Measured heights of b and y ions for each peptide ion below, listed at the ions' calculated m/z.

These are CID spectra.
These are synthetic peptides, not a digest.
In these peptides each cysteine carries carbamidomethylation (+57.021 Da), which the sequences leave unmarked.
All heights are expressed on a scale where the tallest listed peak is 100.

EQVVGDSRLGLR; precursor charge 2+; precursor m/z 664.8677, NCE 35
258.108[11] [b2] | 288.203[2] [y2] | 345.224[7] [y3] | 351.224[100] [y6++] | 357.177[11] [b3]
408.738[3] [y7++] | 436.217[1] [b8++] | 437.249[4] [y8++] | 456.245[3] [b4] | 458.309[19] [y4]
486.783[6] [y9++] | 492.759[1] [b9++] | 513.267[1] [b5] | 521.270[1] [b10++] | 536.317[12] [y10++]
600.346[72] [y11++] | 614.410[3] [y5] | 628.294[11] [b6] | 701.442[80] [y6] | 715.326[1] [b7]
816.469[5] [y7] | 871.427[8] [b8] | 873.490[9] [y8] | 972.559[5] [y9] | 984.511[3] [b9]
1041.532[2] [b10] | 1071.627[2] [y10] | 1154.616[19] [b11] | 1199.686[1] [y11]

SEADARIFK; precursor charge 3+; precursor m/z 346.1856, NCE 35
147.113[1] [y1] | 204.136[1] [y3++] | 217.082[19] [b2] | 282.187[1] [y4++] | 288.119[1] [b3]
294.181[1] [y2] | 315.646[1] [b6++] | 317.705[66] [y5++] | 372.188[1] [b7++] | 375.219[4] [y6++]
403.146[13] [b4] | 407.265[1] [y3] | 410.737[100] [y7++] | 445.722[1] [b8++] | 474.183[1] [b5]
475.259[5] [y8++] | 563.366[1] [y4] | 630.284[1] [b6] | 634.404[1] [y5] | 743.368[1] [b7]
749.430[1] [y6] | 820.468[1] [y7]

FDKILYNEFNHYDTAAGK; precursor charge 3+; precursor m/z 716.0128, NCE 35
204.134[1] [y2] | 224.132[1] [y5++] | 263.103[2] [b2] | 275.171[4] [y3] | 309.186[1] [b5++]
346.208[2] [y4] | 363.177[1] [y7++] | 391.198[6] [b3] | 431.706[3] [y8++] | 447.256[8] [y5]
504.282[23] [b4] | 512.261[2] [b8++] | 562.262[12] [y10++] | 562.283[12] [y6] | 617.366[19] [b5]
626.783[4] [y11++] | 642.817[8] [b10++] | 683.805[23] [y12++] | 711.346[1] [b11++] | 725.346[7] [y7]
765.336[42] [y13++] | 780.429[6] [b6] | 792.878[6] [b12++] | 821.878[100] [y14++] | 850.391[11] [b13++]
862.405[10] [y8] | 878.420[71] [y15++] | 894.472[4] [b7] | 900.915[5] [b14++] | 936.434[5] [b15++]
942.468[15] [y16++] | 971.952[9] [b16++] | 976.448[10] [y9] | 999.981[4] [y17++] | 1000.463[12] [b17++]
1023.515[4] [b8] | 1123.517[4] [y10] | 1170.583[2] [b9] | 1252.559[1] [y11] | 1284.626[3] [b10]
1366.602[1] [y12] | 1421.685[1] [b11] | 1529.666[1] [y13] | 1584.748[1] [b12]

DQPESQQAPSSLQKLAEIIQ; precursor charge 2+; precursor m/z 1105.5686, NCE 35
341.146[1] [b3] | 373.245[1] [y3] | 470.188[1] [b4] | 502.287[2] [y4] | 557.220[1] [b5]
573.324[1] [y5] | 615.359[1] [y11++] | 663.885[1] [y12++] | 685.279[2] [b6] | 686.408[1] [y6]
699.404[1] [y13++] | 762.868[1] [b14++] | 763.433[1] [y14++] | 813.337[4] [b7] | 814.503[6] [y7]
819.410[3] [b15++] | 827.462[1] [y15++] | 854.929[12] [b16++] | 870.978[1] [y16++] | 884.374[16] [b8]
919.450[27] [b17++] | 935.499[1] [y17++] | 942.562[2] [y8] | 975.992[100] [b18++] | 981.427[1] [b9]
984.026[47] [y18++] | 1032.534[84] [b19++] | 1048.055[2] [y19++] | 1055.646[2] [y9] | 1068.459[8] [b10]
1142.678[2] [y10] | 1155.491[2] [b11] | 1229.710[1] [y11] | 1268.575[2] [b12] | 1326.763[24] [y12]
1396.634[4] [b13] | 1397.800[9] [y13] | 1524.729[2] [b14] | 1525.858[3] [y14] | 1637.813[4] [b15]
1653.917[1] [y15] | 1708.850[6] [b16] | 1740.949[1] [y16] | 1837.893[5] [b17] | 1869.992[1] [y17]
1950.977[3] [b18] | 1967.044[1] [y18]

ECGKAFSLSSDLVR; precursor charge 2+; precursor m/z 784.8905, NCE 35
274.187[2] [y2] | 290.081[3] [b2] | 347.102[2] [b3] | 387.271[26] [y3] | 395.227[1] [y7++]
447.213[1] [b8++] | 475.197[4] [b4] | 490.729[1] [b9++] | 502.298[6] [y4] | 512.277[1] [y9++]
534.245[1] [b10++] | 546.234[11] [b5] | 589.330[14] [y5] | 611.843[8] [y11++] | 640.354[31] [y12++]
648.300[3] [b12++] | 676.362[51] [y6] | 693.302[17] [b6] | 697.835[1] [b13++] | 720.369[52] [y13++]
780.334[1] [b7] | 789.446[12] [y7] | 876.479[83] [y8] | 893.419[7] [b8] | 980.451[3] [b9]
1023.547[96] [y9] | 1067.483[2] [b10] | 1094.584[100] [y10] | 1182.510[11] [b11] | 1222.679[3] [y11]
1279.700[10] [y12] | 1295.594[1] [b12] | 1394.662[5] [b13] | 1439.731[1] [y13]

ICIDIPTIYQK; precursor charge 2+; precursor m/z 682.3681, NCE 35
274.122[26] [b2] | 275.171[2] [y2] | 387.206[9] [b3] | 438.235[13] [y3] | 489.269[1] [y8++]
502.233[24] [b4] | 551.319[2] [y4] | 615.317[42] [b5] | 625.826[14] [y10++] | 652.366[1] [y5]
712.370[1] [b6] | 749.419[100] [y6] | 813.417[2] [b7] | 862.503[13] [y7] | 926.502[10] [b8]
977.530[45] [y8] | 1089.565[2] [b9] | 1090.614[71] [y9] | 1217.623[3] [b10] | 1250.645[1] [y10]

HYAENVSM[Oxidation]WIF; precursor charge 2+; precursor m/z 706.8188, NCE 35
279.170[3] [y2] | 301.130[1] [b2] | 308.130[1] [b5++] | 372.167[1] [b3] | 401.180[1] [b7++]
465.250[5] [y3] | 474.698[1] [b8++] | 501.209[4] [b4] | 567.737[48] [b9++] | 612.285[2] [y4]
615.252[11] [b5] | 624.279[100] [b10++] | 699.317[1] [y5] | 714.321[7] [b6] | 798.385[1] [y6]
801.353[2] [b7] | 912.428[2] [y7] | 948.388[14] [b8] | 1041.471[1] [y8] | 1112.508[1] [y9]
1134.467[21] [b9] | 1247.551[2] [b10]

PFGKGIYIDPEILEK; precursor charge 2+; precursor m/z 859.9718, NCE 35
245.128[1] [b2] | 276.155[1] [y2] | 302.150[2] [b3] | 382.211[1] [b7++] | 389.239[5] [y3]
422.227[1] [y7++] | 430.245[14] [b4] | 487.266[4] [b5] | 496.266[1] [b9++] | 502.324[7] [y4]
560.300[1] [y9++] | 600.350[25] [b6] | 609.314[1] [b11++] | 631.366[1] [y5] | 645.353[1] [y11++]
665.856[2] [b12++] | 709.401[6] [y12++] | 722.398[2] [b13++] | 728.419[100] [y6] | 737.911[17] [y13++]
763.414[13] [b7] | 786.919[4] [b14++] | 811.445[5] [y14++] | 843.446[21] [y7] | 876.498[15] [b8]
956.530[16] [y8] | 991.525[79] [b9] | 1088.578[1] [b10] | 1119.593[51] [y9] | 1217.620[7] [b11]
1232.677[9] [y10] | 1289.699[44] [y11] | 1330.704[7] [b12] | 1417.794[1] [y12] | 1443.788[6] [b13]
1474.815[3] [y13] | 1572.831[4] [b14] | 1621.884[1] [y14]

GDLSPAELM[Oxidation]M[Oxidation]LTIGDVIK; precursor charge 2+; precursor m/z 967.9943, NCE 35
286.140[1] [b3] | 359.265[2] [y3] | 373.172[2] [b4] | 470.225[2] [b5] | 474.292[5] [y4]
503.286[1] [y9++] | 531.314[18] [y5] | 541.262[2] [b6] | 633.346[1] [y11++] | 644.398[9] [y6]
670.304[4] [b7] | 697.867[1] [y12++] | 733.386[1] [y13++] | 745.445[12] [y7] | 781.912[100] [y14++]
783.388[10] [b8] | 825.428[21] [y15++] | 858.529[4] [y8] | 881.970[9] [y16++] | 930.424[3] [b9]
939.484[2] [y17++] | 1005.565[4] [y9] | 1077.459[2] [b10] | 1152.600[12] [y10] | 1190.543[6] [b11]
1265.684[15] [y11] | 1291.591[4] [b12] | 1394.727[7] [y12] | 1404.675[9] [b13] | 1461.696[2] [b14]
1465.764[2] [y13] | 1562.817[11] [y14] | 1649.849[1] [y15] | 1675.792[2] [b16] | 1788.876[3] [b17]

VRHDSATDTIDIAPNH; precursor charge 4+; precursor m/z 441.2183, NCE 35
156.077[3] [y1] | 184.090[2] [y3++] | 197.121[1] [b3++] | 199.103[1] [b5+++] | 219.608[4] [y4++]
222.782[1] [b6+++] | 254.635[1] [b4++] | 256.177[1] [b2] | 256.465[1] [b7+++] | 270.120[8] [y2]
276.150[8] [y5++] | 298.151[2] [b5++] | 328.490[6] [b9+++] | 333.664[30] [y6++] | 333.670[30] [b6++]
366.184[16] [b10+++] | 367.172[63] [y3] | 384.193[3] [b7++] | 390.206[2] [y7++] | 393.236[1] [b3]
404.527[20] [b11+++] | 441.707[1] [b8++] | 465.900[100] [b13+++] | 492.231[56] [b9++] | 498.243[1] [y9++]
498.251[1] [b14+++] | 502.899[1] [y14+++] | 508.263[2] [b4] | 536.266[4] [b15+++] | 548.767[27] [y10++]
548.773[27] [b10++] | 551.294[12] [y5] | 584.286[1] [y11++] | 595.295[1] [b5] | 606.286[64] [b11++]
662.828[45] [b12++] | 666.321[36] [y6] | 666.332[36] [b6] | 685.315[1] [y13++] | 698.347[3] [b13++]
753.845[1] [y14++] | 767.379[1] [b7] | 779.405[1] [y7] | 803.895[1] [b15++] | 882.406[1] [b8]
983.454[1] [b9]

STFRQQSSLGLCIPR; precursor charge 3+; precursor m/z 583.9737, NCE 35
175.119[1] [y1] | 189.087[1] [b2] | 193.132[1] [y3++] | 272.172[18] [y2] | 273.147[6] [y4++]
310.661[1] [b5++] | 329.689[6] [y5++] | 336.155[1] [b3] | 358.200[8] [y6++] | 374.690[2] [b6++]
385.256[15] [y3] | 414.742[11] [y7++] | 418.206[4] [b7++] | 458.258[4] [y8++] | 461.723[9] [b8++]
492.257[6] [b4] | 501.774[3] [y9++] | 518.265[33] [b9++] | 545.286[54] [y4] | 546.775[30] [b10++]
603.317[31] [b11++] | 620.315[2] [b5] | 629.832[1] [y11++] | 658.370[25] [y5] | 683.333[19] [b12++]
707.883[2] [y12++] | 715.392[100] [y6] | 739.875[25] [b13++] | 748.374[5] [b6] | 781.417[15] [y13++]
788.401[3] [b14++] | 828.476[11] [y7] | 831.941[1] [y14++] | 835.406[4] [b7] | 915.508[5] [y8]
922.438[8] [b8] | 1002.540[2] [y9] | 1035.522[6] [b9] | 1092.543[4] [b10] | 1130.599[1] [y10]
1205.627[1] [b11] | 1258.657[1] [y11] | 1365.658[1] [b12]

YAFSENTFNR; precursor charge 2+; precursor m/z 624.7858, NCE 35
175.119[1] [y1] | 235.108[43] [b2] | 289.162[16] [y2] | 382.176[20] [b3] | 434.201[1] [y7++]
436.230[23] [y3] | 469.208[8] [b4] | 507.736[96] [y8++] | 537.278[18] [y4] | 543.254[5] [y9++]
598.251[19] [b5] | 651.321[56] [y5] | 712.294[5] [b6] | 780.363[39] [y6] | 813.341[6] [b7]
867.396[100] [y7] | 960.410[4] [b8] | 1014.464[83] [y8] | 1074.453[7] [b9] | 1085.501[9] [y9]

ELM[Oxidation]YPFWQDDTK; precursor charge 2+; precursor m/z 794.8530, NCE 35
243.134[6] [b2] | 248.160[7] [y2] | 363.187[5] [y3] | 390.169[10] [b3] | 396.680[1] [y6++]
470.214[2] [y7++] | 478.214[60] [y4] | 518.740[3] [y8++] | 553.233[7] [b4] | 600.272[12] [y9++]
606.273[23] [y5] | 650.285[2] [b5] | 673.790[33] [y10++] | 730.332[16] [y11++] | 939.421[12] [y7]
983.433[6] [b7] | 1036.473[100] [y8] | 1111.492[14] [b8] | 1199.537[30] [y9] | 1226.519[1] [b9]
1341.546[3] [b10] | 1346.572[5] [y10] | 1442.593[9] [b11] | 1459.656[1] [y11]

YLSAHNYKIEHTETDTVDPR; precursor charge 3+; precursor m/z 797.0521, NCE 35
272.172[100] [y2] | 277.155[2] [b2] | 286.645[1] [b5++] | 294.161[1] [y5++] | 364.187[1] [b3]
387.199[3] [y3] | 402.198[1] [y7++] | 425.198[1] [b7++] | 435.224[2] [b4] | 486.267[1] [y4]
489.246[1] [b8++] | 517.243[1] [y9++] | 572.283[4] [b5] | 585.773[3] [y10++] | 587.315[7] [y5]
610.309[4] [b10++] | 650.294[8] [y11++] | 678.838[6] [b11++] | 686.326[4] [b6] | 702.342[4] [y6]
706.836[7] [y12++] | 729.362[3] [b12++] | 803.389[1] [y7] | 844.407[5] [b14++] | 849.389[2] [b7]
852.415[2] [y14++] | 901.921[18] [b15++] | 909.437[6] [y15++] | 932.432[3] [y8] | 952.445[5] [b16++]
977.484[4] [b8] | 1001.979[6] [b17++] | 1013.485[3] [y17++] | 1033.480[4] [y9] | 1057.001[3] [y18++]
1090.568[3] [b9] | 1113.543[1] [y19++] | 1170.539[2] [y10] | 1219.611[4] [b10] | 1299.581[1] [y11]
1356.670[2] [b11] | 1457.717[1] [b12] | 1586.760[1] [b13] | 1703.823[1] [y14] | 1802.834[1] [b15]